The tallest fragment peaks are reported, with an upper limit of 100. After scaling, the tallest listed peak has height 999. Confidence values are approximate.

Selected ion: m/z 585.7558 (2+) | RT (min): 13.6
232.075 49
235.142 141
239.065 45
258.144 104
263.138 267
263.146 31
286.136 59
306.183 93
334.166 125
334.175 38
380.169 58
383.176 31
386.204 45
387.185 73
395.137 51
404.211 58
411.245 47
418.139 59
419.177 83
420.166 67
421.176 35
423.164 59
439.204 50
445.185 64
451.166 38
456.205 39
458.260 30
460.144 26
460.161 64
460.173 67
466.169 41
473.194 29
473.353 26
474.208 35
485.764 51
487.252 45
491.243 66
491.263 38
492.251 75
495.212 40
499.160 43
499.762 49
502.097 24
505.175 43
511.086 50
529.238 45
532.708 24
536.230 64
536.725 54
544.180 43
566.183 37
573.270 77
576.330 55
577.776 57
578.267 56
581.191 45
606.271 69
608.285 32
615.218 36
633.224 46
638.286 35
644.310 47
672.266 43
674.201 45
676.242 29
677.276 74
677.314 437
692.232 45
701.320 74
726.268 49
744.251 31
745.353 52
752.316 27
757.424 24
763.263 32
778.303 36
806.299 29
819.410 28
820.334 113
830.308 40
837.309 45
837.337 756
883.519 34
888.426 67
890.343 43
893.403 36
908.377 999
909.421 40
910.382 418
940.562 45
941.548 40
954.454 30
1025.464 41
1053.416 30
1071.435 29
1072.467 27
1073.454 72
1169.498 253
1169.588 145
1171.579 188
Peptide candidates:
#1 VYAC(+57.02)ADSQEK: 0.99
Modified residues: carbamidomethylation on C4 | Formula: C48H75N13O19S | Calculated monoisotopic mass: 1169.5023 Da | Mass error: -4.5 ppm | Species: Caulobacter vibrioides | Measured neutral mass: 1169.497 Da
Fragment matches: 404.211 (y3); 491.243 (y4); 606.271 (y5); 677.314 (y6); 837.337 (y7); 419.177 (y7++); 908.377 (y8); 1071.435 (y9); 263.138 (b2); 334.175 (b3); 258.144 (y2-H2O); 386.204 (y3-H2O); 387.185 (y3-NH3); 1053.416 (y9-H2O); 235.142 (a2); 306.183 (a3); 232.075 (AC(+57.02) internal); 395.137 (YAC(+57.02) internal); 418.139 (AC(+57.02)AD internal)

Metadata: Sample: Caulobacter vibrioides NA1000. Conditions of this sample: strain: NA1000; material: whole cells. The protease used was trypsin. Acquired on timsTOF Pro.